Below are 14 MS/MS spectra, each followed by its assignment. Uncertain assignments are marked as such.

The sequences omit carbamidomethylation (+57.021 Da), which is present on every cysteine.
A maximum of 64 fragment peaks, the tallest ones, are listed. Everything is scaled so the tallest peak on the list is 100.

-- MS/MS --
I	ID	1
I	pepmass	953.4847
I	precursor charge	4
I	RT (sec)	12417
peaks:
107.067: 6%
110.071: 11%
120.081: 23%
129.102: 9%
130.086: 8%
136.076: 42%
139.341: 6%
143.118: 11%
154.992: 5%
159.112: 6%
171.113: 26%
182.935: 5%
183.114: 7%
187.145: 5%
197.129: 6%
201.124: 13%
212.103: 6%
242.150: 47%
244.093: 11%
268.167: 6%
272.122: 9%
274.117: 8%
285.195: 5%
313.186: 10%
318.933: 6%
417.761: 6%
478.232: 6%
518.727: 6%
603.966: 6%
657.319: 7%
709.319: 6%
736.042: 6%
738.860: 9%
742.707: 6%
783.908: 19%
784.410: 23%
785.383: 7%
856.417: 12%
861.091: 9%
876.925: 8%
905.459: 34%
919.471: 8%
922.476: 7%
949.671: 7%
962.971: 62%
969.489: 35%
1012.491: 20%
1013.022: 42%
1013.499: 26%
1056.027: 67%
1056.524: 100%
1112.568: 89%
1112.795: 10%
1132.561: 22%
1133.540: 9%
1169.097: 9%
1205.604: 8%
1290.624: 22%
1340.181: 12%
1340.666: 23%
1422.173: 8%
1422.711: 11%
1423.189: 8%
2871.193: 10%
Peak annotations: y(14)++ 783.908, y(17)++ 905.459, y(17)+++ 603.966, y(18)++ 962.971, y(19)++ 1012.491, y(20)++ 1056.027, y(21)++ 1112.568, y(22)++ 1169.097, y(25)++ 1290.624, y(26)++ 1340.181, b(2) 171.113, b(3) 242.150, b(4) 313.186, b(7) 657.319, b(8) 785.383, b(9) 856.417, b(10) 969.489, b(11) 1132.561, y(1)-H2O 129.102, y(1)-NH3 130.086, a(2) 143.118, LS-H2O internal 183.114, LS internal 201.124, DQ internal 244.093, VGD internal 272.122, imm. H 110.071, imm. Y 136.076, y(14)++ isotope 784.410, y(20)++ isotope 1056.524
Match: GLAADQTQALYVGDAILSVN(deam)GADLRDATHDEAVQALK
How sure: probable
Residues the ladder does not order: G1-L2, D5-T7, G13-A15, G21-D23, L24-K37

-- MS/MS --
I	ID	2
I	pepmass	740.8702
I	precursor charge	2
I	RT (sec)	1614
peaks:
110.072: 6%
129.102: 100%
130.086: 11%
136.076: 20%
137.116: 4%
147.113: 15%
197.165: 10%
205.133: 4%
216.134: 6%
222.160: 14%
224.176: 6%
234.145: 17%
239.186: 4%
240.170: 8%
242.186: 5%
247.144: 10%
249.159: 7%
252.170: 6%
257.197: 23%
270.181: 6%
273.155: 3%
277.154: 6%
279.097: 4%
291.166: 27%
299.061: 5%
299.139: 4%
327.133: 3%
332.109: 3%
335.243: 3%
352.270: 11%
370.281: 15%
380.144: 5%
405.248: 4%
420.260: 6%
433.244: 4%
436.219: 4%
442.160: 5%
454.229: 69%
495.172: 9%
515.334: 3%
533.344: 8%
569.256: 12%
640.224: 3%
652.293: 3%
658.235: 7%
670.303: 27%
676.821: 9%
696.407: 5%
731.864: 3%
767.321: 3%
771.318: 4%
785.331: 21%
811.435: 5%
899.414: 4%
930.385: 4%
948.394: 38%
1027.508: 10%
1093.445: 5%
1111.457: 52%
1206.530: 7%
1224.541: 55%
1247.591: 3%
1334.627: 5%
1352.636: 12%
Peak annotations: y(1) 147.113, y(2) 234.145, y(3) 291.166, y(4) 454.229, y(5) 569.256, y(6) 670.303, y(7) 785.331, y(8) 948.394, y(9) 1111.457, y(10) 1224.541, y(11) 1352.636, y(11)++ 676.821, b(2) 257.197, b(3) 370.281, b(4) 533.344, b(5) 696.407, b(6) 811.435, b(8) 1027.508, b(10) 1247.591, b(11) 1334.627, y(1)-H2O 129.102, y(1)-NH3 130.086, y(2)-H2O 216.134, y(3)-H2O 273.155, y(4)-H2O 436.219, y(6)-H2O 652.293, y(7)-H2O 767.321, y(8)-H2O 930.385, y(9)-H2O 1093.445, y(10)-H2O 1206.530, b(2)-H2O 239.186, b(2)-NH3 240.170, b(3)-H2O 352.270, b(4)-H2O 515.334, parent-H2O++ 731.864, KL internal 242.186, LY-CO internal 249.159, LY internal 277.154, YD internal 279.097, YY-CO internal 299.139, YY internal 327.133, DTD internal 332.109, YDT internal 380.144, KLY internal 405.248, YYD internal 442.160, YDTD internal 495.172, imm. Y 136.076
Match: KKLYYDTDYGSK
How sure: secure
Residues the ladder does not order: none

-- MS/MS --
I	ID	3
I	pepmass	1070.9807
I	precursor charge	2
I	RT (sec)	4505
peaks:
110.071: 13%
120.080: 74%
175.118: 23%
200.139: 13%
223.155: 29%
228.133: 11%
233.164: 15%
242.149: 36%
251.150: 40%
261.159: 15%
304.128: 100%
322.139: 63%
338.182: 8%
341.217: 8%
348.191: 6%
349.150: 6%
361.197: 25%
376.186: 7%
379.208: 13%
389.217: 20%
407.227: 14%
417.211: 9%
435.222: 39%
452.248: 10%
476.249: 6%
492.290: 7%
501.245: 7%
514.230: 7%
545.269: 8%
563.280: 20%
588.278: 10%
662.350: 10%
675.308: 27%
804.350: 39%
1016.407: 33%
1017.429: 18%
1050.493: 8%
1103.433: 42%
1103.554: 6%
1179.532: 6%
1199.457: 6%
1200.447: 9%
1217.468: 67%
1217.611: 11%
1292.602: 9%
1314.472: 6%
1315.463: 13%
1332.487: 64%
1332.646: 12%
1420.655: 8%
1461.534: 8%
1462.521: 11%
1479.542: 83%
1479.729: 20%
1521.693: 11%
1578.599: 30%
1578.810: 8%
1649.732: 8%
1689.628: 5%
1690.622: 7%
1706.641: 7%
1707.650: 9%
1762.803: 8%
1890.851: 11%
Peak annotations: y(1) 175.118, y(2) 338.182, y(3) 501.245, y(4) 588.278, y(5) 675.308, y(6) 804.350, b(3) 322.139, b(4) 435.222, b(5) 563.280, b(6) 662.350, b(3)-H2O 304.128, b(4)-H2O 417.211, b(5)-H2O 545.269, a(4) 407.227, LQV internal 341.217, SFL internal 348.191, FLQ internal 389.217, SFLQ internal 476.249, imm. F 120.080
Match: SSFLQVFNN(deam)SPDESSYYR
How sure: uncertain
Alternatives: SSFLQVFN(deam)NSPDESSYYR (uncertain); SSFLQVFNNSPDESSYYR isolated at M+1 (outside chance)

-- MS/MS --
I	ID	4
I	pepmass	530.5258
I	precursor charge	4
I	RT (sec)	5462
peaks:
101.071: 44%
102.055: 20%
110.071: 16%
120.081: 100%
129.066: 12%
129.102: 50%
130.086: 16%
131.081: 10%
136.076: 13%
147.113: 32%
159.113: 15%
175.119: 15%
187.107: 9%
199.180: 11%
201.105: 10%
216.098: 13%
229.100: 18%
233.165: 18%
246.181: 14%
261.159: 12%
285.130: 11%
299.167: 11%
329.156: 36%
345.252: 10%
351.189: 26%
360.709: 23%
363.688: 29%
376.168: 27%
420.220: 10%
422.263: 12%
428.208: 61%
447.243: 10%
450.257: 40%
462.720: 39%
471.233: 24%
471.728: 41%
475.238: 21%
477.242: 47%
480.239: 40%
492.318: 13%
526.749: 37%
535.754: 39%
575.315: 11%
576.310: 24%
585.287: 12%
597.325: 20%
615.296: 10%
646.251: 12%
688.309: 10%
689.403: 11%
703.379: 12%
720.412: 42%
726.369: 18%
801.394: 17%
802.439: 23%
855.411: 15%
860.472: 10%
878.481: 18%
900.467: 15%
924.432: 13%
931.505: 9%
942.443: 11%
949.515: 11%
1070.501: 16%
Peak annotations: y(1) 147.113, y(2) 246.181, y(3) 345.252, y(4) 492.318, y(6) 720.412, y(6)++ 360.709, y(8) 878.481, y(9) 949.515, b(3) 351.189, b(4) 450.257, b(5) 597.325, b(5)++ 299.167, b(6) 726.369, b(6)++ 363.688, b(7) 855.411, b(7)++ 428.208, b(8) 942.443, b(8)++ 471.728, b(9) 1070.501, b(9)++ 535.754, b(10)++ 585.287, y(1)-H2O 129.102, y(1)-NH3 130.086, y(6)-NH3 703.379, y(8)-H2O 860.472, y(9)-H2O 931.505, b(8)-H2O 924.432, b(8)-H2O++ 462.720, b(9)-H2O++ 526.749, a(4) 422.263, AG internal 129.066, PM-CO internal 201.105, SQ internal 216.098, PM internal 229.100, PMF internal 376.168, PMFV internal 475.238, imm. Q 101.071, imm. E 102.055, imm. H 110.071, imm. F 120.081
Match: RGHVFEESQVAGTPMFVVK isolated at M+1
How sure: probable
Residues the ladder does not order: R1-H3, G12-T13, P14-M15

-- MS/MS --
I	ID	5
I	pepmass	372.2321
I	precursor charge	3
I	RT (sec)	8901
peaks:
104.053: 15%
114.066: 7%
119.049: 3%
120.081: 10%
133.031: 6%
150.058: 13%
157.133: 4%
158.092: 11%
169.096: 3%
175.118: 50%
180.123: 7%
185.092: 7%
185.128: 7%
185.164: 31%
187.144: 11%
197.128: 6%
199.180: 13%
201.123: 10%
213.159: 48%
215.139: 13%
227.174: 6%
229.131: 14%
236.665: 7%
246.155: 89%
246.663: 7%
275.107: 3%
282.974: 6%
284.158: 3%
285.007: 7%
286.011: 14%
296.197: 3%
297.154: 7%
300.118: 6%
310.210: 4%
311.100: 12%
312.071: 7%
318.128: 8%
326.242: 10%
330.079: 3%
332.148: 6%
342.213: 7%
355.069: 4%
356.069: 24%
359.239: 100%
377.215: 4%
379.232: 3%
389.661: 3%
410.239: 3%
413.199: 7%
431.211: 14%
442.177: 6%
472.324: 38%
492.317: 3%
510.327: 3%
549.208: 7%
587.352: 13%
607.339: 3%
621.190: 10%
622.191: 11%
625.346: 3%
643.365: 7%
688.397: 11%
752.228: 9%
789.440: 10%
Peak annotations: y(1) 175.118, y(2) 246.155, y(3) 359.239, y(3)++ 180.123, y(4) 472.324, y(4)++ 236.665, y(5) 587.352, y(6) 688.397, y(7) 789.440, b(2) 213.159, b(3) 326.242, b(6) 643.365, y(1)-NH3 158.092, y(2)-NH3 229.131, y(3)-NH3 342.213, b(5)-H2O 510.327, a(2) 185.164, LA-CO internal 157.133, LA internal 185.128, IT-CO internal 187.144, IT-H2O internal 197.128, LI-CO internal 199.180, IT internal 215.139, LI internal 227.174, TTD-H2O internal 300.118, TTD internal 318.128, ITTD internal 431.211
Match: VLITTDLLAR
How sure: secure
Residues the ladder does not order: V1-L2

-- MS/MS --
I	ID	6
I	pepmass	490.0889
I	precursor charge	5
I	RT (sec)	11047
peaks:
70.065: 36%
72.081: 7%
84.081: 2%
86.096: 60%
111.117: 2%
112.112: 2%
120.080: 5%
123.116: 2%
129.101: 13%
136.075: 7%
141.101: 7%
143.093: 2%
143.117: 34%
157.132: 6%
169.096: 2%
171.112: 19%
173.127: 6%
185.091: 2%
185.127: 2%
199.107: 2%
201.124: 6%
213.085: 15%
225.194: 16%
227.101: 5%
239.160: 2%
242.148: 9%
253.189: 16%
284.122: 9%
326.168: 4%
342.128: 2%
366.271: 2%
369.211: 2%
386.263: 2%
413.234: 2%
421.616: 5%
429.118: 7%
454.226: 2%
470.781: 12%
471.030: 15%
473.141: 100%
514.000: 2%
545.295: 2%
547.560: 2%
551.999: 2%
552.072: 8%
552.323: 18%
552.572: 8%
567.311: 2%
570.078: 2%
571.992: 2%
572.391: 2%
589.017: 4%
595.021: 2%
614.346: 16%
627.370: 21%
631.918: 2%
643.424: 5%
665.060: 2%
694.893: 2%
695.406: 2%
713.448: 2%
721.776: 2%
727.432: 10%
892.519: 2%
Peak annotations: y(5) 572.391, y(6) 643.424, y(7)++ 386.263, y(11)++ 631.918, y(11)+++ 421.616, y(12)++ 713.448, y(14)+++ 551.999, y(15)+++ 595.021, y(16)+++ 627.370, y(17)+++ 665.060, b(2) 171.112, b(3) 242.148, b(5) 454.226, b(6) 567.311, y(1)-H2O 129.101, a(2) 143.117, APD internal 284.122, PDL internal 326.168, PED internal 342.128, imm. P 70.065, imm. V 72.081, imm. K-NH3 84.081, imm. L/I 86.096, imm. Y 136.075
Match: GLAPDLPEDLYHLIKKAVAVRK
How sure: probable
Residues the ladder does not order: G1-L2, P4-D5, D9-L10, H12-K15, V18-K22

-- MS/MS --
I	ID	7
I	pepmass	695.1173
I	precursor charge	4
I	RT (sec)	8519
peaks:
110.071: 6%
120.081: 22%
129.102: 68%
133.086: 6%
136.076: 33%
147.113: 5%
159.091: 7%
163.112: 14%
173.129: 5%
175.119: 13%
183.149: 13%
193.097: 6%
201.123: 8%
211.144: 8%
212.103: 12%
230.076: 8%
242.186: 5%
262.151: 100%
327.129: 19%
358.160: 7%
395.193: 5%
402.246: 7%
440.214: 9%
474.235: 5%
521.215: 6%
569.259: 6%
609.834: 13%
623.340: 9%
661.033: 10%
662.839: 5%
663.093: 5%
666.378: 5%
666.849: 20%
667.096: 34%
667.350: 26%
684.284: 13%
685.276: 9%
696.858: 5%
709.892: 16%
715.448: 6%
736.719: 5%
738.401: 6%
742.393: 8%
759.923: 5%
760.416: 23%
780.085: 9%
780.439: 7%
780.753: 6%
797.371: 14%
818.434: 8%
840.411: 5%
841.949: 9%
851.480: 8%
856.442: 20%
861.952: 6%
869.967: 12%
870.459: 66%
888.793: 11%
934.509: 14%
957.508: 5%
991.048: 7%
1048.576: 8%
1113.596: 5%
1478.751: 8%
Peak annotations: y(1) 175.119, y(2) 262.151, y(4) 474.235, y(10)++ 609.834, y(11)++ 666.378, y(12)++ 709.892, y(13)++ 760.416, y(14)++ 841.949, y(15)++ 870.459, y(16)++ 934.509, y(16)+++ 623.340, y(17)++ 991.048, y(17)+++ 661.033, y(19)+++ 742.393, y(20)+++ 780.085, y(21)+++ 818.434, y(22)+++ 856.442, y(23)+++ 888.793, y(23)++++ 666.849, b(2) 211.144, b(4) 440.214, b(7) 797.371, y(15)-NH3++ 861.952, a(2) 183.149, SL-CO internal 173.129, SL internal 201.123, PN internal 212.103, ND internal 230.076, LK internal 242.186, PND internal 327.129, DLE internal 358.160, PNDLE internal 569.259, PNDLED internal 684.284, imm. F 120.081, imm. Y 136.076, y(23)++++ isotope 667.096, y(23)++++ 2nd isotope 667.350
Match: LPNDLEDLKGYTSLSLFLQRPN(deam)SR
How sure: secure
Residues the ladder does not order: E6-D7, S15-R20, P21-N22

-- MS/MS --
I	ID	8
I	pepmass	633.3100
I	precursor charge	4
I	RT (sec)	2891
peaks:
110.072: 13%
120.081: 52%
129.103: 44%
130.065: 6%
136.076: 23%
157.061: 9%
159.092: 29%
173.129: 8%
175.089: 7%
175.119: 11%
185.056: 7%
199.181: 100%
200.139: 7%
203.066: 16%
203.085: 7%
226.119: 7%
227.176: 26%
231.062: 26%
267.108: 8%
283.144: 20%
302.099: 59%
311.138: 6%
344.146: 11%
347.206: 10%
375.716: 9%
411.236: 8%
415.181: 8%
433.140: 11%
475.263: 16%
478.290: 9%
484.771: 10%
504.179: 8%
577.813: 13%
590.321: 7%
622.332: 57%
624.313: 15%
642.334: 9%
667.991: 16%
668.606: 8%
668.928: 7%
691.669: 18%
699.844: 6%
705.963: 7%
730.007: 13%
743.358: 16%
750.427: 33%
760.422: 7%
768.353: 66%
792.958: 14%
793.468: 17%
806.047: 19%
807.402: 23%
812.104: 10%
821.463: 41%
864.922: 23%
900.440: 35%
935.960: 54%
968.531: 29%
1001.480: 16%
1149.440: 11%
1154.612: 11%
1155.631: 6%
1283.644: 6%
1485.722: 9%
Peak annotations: y(9) 1155.631, b(2) 227.176, y(1)-H2O 129.103, a(2) 199.181, imm. H 110.072, imm. F 120.081, imm. W 159.092
Match: LLDDAMAADKSDEWFAKHNKPK
How sure: uncertain

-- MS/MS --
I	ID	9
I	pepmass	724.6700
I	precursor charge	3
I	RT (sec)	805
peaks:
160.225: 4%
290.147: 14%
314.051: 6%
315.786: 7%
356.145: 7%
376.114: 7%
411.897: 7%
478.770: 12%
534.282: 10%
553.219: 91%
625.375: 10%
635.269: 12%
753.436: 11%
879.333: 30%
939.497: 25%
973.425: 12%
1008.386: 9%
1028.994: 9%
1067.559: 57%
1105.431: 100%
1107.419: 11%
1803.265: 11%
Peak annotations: y(2) 290.147, y(5) 635.269, y(7) 879.333, y(8) 1008.386, y(9) 1105.431, y(9)++ 553.219, b(6) 625.375, b(7) 753.436, b(9) 939.497, b(10) 1067.559, b(10)++ 534.282, PEE internal 356.145
Match: VQGRALQEGQPEEDETDDR
How sure: probable
Residues the ladder does not order: V1-L6, E8-G9, E13-D14, E15-D17, D18-R19

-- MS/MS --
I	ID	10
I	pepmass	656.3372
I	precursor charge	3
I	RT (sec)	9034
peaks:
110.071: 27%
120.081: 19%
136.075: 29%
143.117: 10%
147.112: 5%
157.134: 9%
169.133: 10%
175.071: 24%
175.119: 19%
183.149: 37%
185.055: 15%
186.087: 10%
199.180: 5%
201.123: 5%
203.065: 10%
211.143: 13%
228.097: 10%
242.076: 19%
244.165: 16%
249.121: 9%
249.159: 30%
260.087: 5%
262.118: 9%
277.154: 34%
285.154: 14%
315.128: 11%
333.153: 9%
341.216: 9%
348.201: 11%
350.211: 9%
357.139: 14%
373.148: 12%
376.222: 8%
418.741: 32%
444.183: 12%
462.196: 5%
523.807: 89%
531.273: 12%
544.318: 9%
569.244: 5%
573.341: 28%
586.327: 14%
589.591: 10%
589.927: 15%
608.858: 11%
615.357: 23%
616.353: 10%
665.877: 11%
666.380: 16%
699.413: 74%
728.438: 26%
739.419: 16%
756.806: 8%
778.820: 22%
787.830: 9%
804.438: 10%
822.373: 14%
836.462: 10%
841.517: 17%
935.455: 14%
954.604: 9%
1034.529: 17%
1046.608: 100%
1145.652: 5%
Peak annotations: y(1) 175.119, y(6) 699.413, y(6)++ 350.211, y(7) 836.462, y(7)++ 418.741, y(9) 1046.608, y(9)++ 523.807, y(10)++ 573.341, y(11)++ 608.858, y(12)++ 665.877, y(13)++ 739.419, NAV internal 285.154, FNA internal 333.153, PLH internal 348.201, imm. H 110.071, imm. F 120.081, y(12)++ isotope 666.380
Match: (ac)-DSGTSFNAVPLHPNTVLR
How sure: probable
Residues the ladder does not order: D1-S5, P10-L11, P13-L17

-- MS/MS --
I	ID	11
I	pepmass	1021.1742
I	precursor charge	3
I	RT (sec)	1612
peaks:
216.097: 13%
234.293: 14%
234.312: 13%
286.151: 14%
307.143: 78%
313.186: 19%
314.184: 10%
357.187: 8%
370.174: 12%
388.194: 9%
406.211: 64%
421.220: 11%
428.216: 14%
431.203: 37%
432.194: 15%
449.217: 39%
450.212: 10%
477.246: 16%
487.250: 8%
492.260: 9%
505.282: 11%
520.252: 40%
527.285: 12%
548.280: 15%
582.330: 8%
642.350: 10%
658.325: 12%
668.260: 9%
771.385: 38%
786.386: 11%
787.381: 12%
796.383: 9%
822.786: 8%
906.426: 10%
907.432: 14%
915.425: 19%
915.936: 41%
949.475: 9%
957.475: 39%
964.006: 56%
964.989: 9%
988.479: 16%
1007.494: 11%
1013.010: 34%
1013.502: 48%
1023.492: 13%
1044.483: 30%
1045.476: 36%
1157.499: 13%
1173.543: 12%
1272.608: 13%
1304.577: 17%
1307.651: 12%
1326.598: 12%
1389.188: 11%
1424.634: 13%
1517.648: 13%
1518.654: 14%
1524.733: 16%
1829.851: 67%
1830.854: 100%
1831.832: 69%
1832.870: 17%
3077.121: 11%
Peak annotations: y(2) 307.143, y(3) 406.211, y(4) 505.282, y(5) 642.350, y(6) 771.385, y(9) 1044.483, y(13) 1517.648, y(16) 1829.851, y(16)++ 915.425, b(3) 286.151, b(4) 449.217, b(5) 520.252, b(9) 907.432, y(16)-H2O++ 906.426, b(4)-H2O 431.203, b(4)-NH3 432.194, b(10)-H2O 988.479, a(4) 421.220, a(5) 492.260, PSK internal 313.186, PSKD internal 428.216, PSKDV internal 527.285, PSKDVM internal 658.325, y(13) isotope 1518.654, y(16) isotope 1830.854
Match: (carb)-GGKYAATSQVLLPSKDVMQGTDEHVVCK
How sure: probable
Residues the ladder does not order: G1-K3, A6-Q9, V10-L12, P13-K15, D16-Q19, G20-D22, C27-K28

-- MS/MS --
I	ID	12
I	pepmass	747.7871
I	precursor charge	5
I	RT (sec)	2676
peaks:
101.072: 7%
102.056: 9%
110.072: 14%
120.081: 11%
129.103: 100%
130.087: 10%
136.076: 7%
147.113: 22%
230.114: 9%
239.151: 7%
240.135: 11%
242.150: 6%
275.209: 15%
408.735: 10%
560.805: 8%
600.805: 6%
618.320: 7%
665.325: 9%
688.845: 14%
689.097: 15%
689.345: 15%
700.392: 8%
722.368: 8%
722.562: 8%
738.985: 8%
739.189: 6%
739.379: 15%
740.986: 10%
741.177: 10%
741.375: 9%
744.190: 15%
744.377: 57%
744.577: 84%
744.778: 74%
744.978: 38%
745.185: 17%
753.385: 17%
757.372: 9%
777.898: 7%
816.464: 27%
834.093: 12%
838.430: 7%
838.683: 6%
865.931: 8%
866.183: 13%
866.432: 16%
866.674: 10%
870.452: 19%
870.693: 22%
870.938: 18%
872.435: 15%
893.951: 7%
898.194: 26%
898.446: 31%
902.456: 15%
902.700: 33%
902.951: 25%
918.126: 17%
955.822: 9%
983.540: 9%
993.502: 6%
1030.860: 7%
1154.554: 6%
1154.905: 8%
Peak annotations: y(1) 147.113, y(2) 275.209, y(11)++ 700.392, y(14)++ 893.951, y(18)+++ 753.385, y(20)+++ 834.093, y(21)+++ 872.435, y(22)+++ 918.126, y(23)+++ 955.822, y(24)+++ 993.502, b(6) 757.372, b(7) 870.452, b(8) 983.540, b(9)++ 560.805, b(10)++ 618.320, b(12)++ 739.379, y(1)-H2O 129.103, y(1)-NH3 130.087, b(2)-H2O 239.151, b(2)-NH3 240.135, parent-H2O^5 744.190, parent-NH3^5 744.377, imm. Q 101.072, imm. E 102.056, imm. H 110.072, parent-NH3^5 isotope 744.577, parent-NH3^5 2nd isotope 744.778, parent-NH3^5 3rd isotope 744.978
Match: KQELEEILHDLESRVEEEEERNQILQNEKK
How sure: probable
Residues the ladder does not order: K1-E6, L11-E12, S13-E16, E20-E28

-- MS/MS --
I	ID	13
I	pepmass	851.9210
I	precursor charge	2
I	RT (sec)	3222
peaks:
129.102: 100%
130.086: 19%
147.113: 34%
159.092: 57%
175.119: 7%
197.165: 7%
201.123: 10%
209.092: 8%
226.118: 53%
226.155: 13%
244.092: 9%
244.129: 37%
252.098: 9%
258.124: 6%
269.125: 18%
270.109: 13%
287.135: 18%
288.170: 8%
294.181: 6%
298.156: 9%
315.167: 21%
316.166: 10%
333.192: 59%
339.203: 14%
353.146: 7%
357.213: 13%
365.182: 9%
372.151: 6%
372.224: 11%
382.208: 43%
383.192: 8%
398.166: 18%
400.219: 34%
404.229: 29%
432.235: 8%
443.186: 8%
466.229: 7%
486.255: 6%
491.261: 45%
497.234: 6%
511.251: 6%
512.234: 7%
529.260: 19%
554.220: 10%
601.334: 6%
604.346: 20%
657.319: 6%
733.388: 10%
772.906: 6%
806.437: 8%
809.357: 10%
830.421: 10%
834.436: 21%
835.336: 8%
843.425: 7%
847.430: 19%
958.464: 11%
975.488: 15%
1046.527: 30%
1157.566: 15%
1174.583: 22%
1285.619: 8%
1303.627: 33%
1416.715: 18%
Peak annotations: y(1) 147.113, y(2) 333.192, y(3) 404.229, y(4) 491.261, y(5) 604.346, y(6) 733.388, y(7) 847.430, y(8) 975.488, y(9) 1046.527, y(10) 1174.583, y(11) 1303.627, y(12) 1416.715, y(13)++ 772.906, b(2) 287.135, b(3) 400.219, b(4) 529.260, b(5) 657.319, y(1)-H2O 129.102, y(1)-NH3 130.086, y(2)-NH3 316.166, y(8)-NH3 958.464, y(10)-NH3 1157.566, y(11)-H2O 1285.619, b(2)-H2O 269.125, b(2)-NH3 270.109, b(3)-H2O 382.208, b(3)-NH3 383.192, b(4)-H2O 511.251, b(4)-NH3 512.234, a(3) 372.224, LS internal 201.123, NE internal 244.092, AW internal 258.124, QNE internal 372.151, AQNE internal 443.186, imm. W 159.092
Match: (carb)-DKLEQAQNELSAWK
How sure: secure
Residues the ladder does not order: none

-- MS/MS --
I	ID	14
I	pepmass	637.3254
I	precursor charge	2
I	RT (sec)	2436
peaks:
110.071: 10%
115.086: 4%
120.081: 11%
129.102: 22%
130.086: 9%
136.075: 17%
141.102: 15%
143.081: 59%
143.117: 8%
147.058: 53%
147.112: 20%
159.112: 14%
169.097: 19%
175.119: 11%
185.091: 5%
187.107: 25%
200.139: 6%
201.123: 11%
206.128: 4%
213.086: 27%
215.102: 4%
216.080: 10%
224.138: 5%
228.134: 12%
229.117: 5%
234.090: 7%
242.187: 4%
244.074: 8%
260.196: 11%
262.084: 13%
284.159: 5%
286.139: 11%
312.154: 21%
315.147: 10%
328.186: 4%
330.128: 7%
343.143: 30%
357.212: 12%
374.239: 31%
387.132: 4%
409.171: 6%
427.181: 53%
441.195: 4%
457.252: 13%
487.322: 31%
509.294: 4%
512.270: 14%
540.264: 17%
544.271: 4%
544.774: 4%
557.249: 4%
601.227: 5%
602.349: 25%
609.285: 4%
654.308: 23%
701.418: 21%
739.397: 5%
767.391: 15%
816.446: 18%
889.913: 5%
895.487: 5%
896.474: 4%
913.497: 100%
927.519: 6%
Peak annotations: y(1) 147.112, y(2) 260.196, y(3) 374.239, y(4) 487.322, y(5) 602.349, y(6) 701.418, y(7) 816.446, y(8) 913.497, y(8)++ 457.252, b(1) 143.081, y(1)-H2O 129.102, y(1)-NH3 130.086, y(2)-H2O 242.187, y(3)-NH3 357.212, y(8)-H2O 895.487, y(8)-NH3 896.474, b(3)-H2O 343.143, a(1) 115.086, PD-CO internal 185.091, DV-CO internal 187.107, LN-CO internal 200.139, DL-CO internal 201.123, PD internal 213.086, DV internal 215.102, LN internal 228.134, DL internal 229.117, PDV internal 312.154, VDL internal 328.186, DVD internal 330.128, PDVD internal 427.181, PDVDL internal 540.264, PDVDLN internal 654.308
Match: (carb)-VSMPDVDLNLK
How sure: secure
Residues the ladder does not order: S2-M3

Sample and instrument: Species of origin: Homo sapiens. Protease: trypsin. Dissociation method: HCD.